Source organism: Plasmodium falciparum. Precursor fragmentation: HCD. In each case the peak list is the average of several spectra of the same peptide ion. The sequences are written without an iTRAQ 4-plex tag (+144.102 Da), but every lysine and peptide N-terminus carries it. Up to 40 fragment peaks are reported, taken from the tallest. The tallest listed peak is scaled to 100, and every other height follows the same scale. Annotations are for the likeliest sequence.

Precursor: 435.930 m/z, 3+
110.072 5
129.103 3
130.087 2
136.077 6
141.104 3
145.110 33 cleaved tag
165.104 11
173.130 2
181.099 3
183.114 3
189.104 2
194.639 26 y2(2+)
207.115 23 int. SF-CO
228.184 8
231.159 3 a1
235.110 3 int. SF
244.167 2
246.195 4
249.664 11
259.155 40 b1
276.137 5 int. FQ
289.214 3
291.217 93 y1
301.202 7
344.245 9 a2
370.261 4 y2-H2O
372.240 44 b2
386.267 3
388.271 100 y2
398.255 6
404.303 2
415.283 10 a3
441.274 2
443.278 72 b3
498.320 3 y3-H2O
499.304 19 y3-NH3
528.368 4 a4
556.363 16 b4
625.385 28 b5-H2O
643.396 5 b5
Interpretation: NLALSFQPK, probability 99%
Mods: only the fixed ones
Molecular formula: C55[13C]6H100N14[15N]2O15
Bonds covered: 7 of 8
Protein: Serine hydroxymethyltransferase (SHMT, Q8I566)